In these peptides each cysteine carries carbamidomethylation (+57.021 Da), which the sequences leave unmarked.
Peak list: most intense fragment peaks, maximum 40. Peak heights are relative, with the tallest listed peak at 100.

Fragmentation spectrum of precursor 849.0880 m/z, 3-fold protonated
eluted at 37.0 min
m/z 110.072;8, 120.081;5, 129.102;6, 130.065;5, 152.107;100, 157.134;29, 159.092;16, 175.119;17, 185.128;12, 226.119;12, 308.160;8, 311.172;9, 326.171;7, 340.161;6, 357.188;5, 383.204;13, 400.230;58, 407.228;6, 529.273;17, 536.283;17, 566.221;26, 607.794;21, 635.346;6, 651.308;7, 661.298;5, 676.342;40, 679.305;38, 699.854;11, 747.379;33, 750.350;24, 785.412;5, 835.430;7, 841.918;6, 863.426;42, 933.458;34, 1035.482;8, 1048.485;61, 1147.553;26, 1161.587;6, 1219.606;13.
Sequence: ALPESHDIPQNK(+68.03)VDWAFEPQR
Chance of being right: 0.90
Modifications: crotonylation on K12; Calculated mass: 2544.2397 Da; Precursor mass error: +1.0 ppm; Explained intensity: 71%; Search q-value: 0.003; Protein: Enterobactin synthase component B (entB, P0ADI5); Organism: Escherichia coli; Precursor neutral mass: 2544.242 Da; Cleavage: one end was not made by the enzyme
Ions assigned:
110.072 immonium H
120.081 immonium F
157.134 a2
159.092 immonium W
175.119 y1
185.128 b2
226.119 int. PQ
311.172 int. NK(+68.03)
326.171 int. DIP
340.161 int. PQN
383.204 y3-NH3
400.230 y3
529.273 y4
536.283 int. PQNK(+68.03)
566.221 int. PESHD
676.342 y5
679.305 int. PESHDI
699.854 b12 2+
747.379 y6
835.430 a8
841.918 y13 2+
863.426 b8
933.458 y7
1048.485 y8
1147.553 y9

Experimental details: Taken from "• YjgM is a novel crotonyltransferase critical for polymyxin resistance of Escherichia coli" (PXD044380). In terms of species, the sample is from Escherichia coli. The study asks whether lysine crotonylation occurs in Escherichia coli and how the crotonyltransferase YjgM affects polymyxin resistance through crotonylation of PmrA. Crotonylated peptides were enriched from whole-cell protein digests and analysed by LC-MS/MS. Only one wild-type run is deposited here. Conditions of this sample: material: whole-cell protein; genotype: wild type; extract: crotonyl-lysine peptide enrichment. The peptides come from proteins digested with trypsin. Which instrument and fragmentation? Q Exactive and HCD.